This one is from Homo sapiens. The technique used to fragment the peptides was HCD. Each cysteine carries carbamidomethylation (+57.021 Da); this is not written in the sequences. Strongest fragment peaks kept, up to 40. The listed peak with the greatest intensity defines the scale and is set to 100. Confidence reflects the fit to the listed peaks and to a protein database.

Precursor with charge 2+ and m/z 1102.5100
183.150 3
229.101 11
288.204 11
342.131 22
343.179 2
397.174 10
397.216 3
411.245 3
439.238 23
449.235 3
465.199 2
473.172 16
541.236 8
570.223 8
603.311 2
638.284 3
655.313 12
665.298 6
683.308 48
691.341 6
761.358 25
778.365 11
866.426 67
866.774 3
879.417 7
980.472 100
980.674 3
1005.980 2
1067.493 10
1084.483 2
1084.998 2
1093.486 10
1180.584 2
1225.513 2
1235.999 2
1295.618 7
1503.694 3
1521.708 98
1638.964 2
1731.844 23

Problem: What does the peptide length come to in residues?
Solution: Residue count: 21.

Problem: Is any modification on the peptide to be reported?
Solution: No modifications to list.

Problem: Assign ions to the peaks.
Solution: y4 = 449.235, y7 +GGQ = 691.341, y8 +S = 778.365, y9 +T = 879.417, y10 +T = 980.472, y11 +S = 1067.493, y12 +L = 1180.584, y13 +D = 1295.618, y15 +PE = 1521.708, y15^2 = 761.358, y17 +PI = 1731.844, y17^2 = 866.426, b3 +DEP = 342.131, b4 +M = 473.172, b5 +P = 570.223, b6 +I = 683.308, y15-18 = 1503.694, b6-18 = 665.298, a6 = 655.313, internal PM = 229.101, internal PMPI = 439.238

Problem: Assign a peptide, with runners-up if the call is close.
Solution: DEPMPIPEDLSTTSGGQQSSK
Probability: 0.99
Competing matches: none

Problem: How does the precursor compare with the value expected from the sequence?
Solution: Using the theoretical m/z of 1102.5048, one obtains an error of +4.7 ppm.

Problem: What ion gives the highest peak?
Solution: What appears at m/z 980.472 is y10, namely the last 10 residues (TTSGGQQSSK), charge 1+.

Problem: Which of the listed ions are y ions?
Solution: y4, y7, y8, y9, y10, y11, y12, y13, y15 and y17.

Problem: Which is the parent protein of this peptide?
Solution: DNA-binding protein Ikaros (IKZF1, Q13422), residues 28 to 48.